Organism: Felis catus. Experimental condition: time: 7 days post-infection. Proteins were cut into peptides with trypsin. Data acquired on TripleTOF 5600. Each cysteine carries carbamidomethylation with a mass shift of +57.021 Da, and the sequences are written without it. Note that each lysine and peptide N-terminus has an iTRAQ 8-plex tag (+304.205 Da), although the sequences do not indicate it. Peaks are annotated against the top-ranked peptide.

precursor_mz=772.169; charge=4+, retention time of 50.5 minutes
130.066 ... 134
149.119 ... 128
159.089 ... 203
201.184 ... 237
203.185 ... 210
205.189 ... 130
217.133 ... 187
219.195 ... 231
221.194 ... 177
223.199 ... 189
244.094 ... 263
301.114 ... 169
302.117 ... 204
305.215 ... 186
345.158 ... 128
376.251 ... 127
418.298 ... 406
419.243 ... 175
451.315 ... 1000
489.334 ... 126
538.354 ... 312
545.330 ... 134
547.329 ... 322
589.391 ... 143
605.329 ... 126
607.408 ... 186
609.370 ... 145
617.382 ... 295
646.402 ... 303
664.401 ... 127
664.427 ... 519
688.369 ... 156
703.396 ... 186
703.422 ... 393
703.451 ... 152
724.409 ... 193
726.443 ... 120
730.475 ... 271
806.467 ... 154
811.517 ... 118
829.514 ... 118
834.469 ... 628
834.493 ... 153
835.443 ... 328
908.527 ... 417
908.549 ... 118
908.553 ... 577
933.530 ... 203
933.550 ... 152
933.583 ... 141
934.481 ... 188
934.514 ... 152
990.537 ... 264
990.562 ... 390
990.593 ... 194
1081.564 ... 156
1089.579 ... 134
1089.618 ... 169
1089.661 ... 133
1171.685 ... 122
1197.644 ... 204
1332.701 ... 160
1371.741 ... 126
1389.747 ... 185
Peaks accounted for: 451.315 y1, 607.408 y3, 664.427 y4, 908.549 y6, 1197.644 y8, 418.298 b1, 547.329 b2, 646.402 b3, 703.422 b4, 834.469 b5, 933.530 b6, 990.562 b7, 1089.618 b8, 1332.701 b10, 1389.747 b11, 589.391 y3-18, 1371.741 b11-18, 806.467 a5, 301.114 int(NEG), 345.158 int(GMVG)
Best match: LEVGMVGVNEGLISSVECPFGGVK
Match probability: 99%
Molecular formula: C122[13C]14H225N33[15N]2O41S2
Calculated mass: 3084.6449 Da
Explained intensity: 41%
Bonds covered: 15 of 23
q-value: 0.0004
Source protein: Succinate-semialdehyde dehydrogenase (ALDH5A1, A0ABI7ZDB1)
Organism: Felis catus
Stretches of unproven order: N9-E10, L12-V16, E17-C18, P19-F20, G22-V23